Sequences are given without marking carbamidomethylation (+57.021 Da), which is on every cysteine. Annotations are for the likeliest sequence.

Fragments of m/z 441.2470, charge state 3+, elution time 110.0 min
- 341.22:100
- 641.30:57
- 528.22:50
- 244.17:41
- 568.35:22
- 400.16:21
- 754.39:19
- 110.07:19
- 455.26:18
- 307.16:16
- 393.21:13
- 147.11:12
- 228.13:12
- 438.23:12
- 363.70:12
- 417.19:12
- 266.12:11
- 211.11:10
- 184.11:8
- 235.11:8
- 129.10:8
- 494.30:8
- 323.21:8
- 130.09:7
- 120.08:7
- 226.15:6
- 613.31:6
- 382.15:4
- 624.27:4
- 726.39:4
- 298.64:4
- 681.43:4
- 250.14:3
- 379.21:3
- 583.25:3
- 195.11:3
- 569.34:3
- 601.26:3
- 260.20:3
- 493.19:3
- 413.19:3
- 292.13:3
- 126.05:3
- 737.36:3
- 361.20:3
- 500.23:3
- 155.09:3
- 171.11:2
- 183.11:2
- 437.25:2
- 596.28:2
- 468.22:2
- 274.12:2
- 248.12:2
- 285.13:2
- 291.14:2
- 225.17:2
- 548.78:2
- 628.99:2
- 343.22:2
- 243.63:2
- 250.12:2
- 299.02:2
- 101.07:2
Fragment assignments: 147.11: y1+, 244.17: y2+, 341.22: y3+, 171.11: y3++, 455.26: y4+, 228.13: y4++, 568.35: y5+, 681.43: y6+, 400.16: b3+, 528.22: b4+, 641.30: b5+, 754.39: b6+, 129.10: y1-H2O+, 130.09: y1-NH3+, 226.15: y2-H2O+, 323.21: y3-H2O+, 437.25: y4-H2O+, 438.23: y4-NH3+, 382.15: b3-H2O+, 624.27: b5-NH3+, 737.36: b6-NH3+, 235.11: a2+, 500.23: a4+, 613.31: a5+, 195.11: internal-PP, 266.12: internal-HQ, 285.13: internal-FH, 379.21: internal-HQL, 413.19: internal-FHQ, 101.07: imm(Q), 110.07: imm(H), 120.08: imm(F)
Call: DFHQLLLNPPK
Assignment confidence: 99%
Close rivals: nothing close
Chemical formula: C62H96N16O16
Calculated monoisotopic mass: 1320.7190 Da
Matched intensity: 77%
Protein: Serine/threonine-protein phosphatase 6 regulatory subunit 2 (PPP6R2, O75170)
Residues: 314-324
Precursor neutral mass: 1320.719 Da
Order not shown by the fragments: D1-H3

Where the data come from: Sample organism: Homo sapiens. The sample: method: Q Exactive, LC-MS/MS. Enzyme: trypsin. Fragment ions were generated by HCD.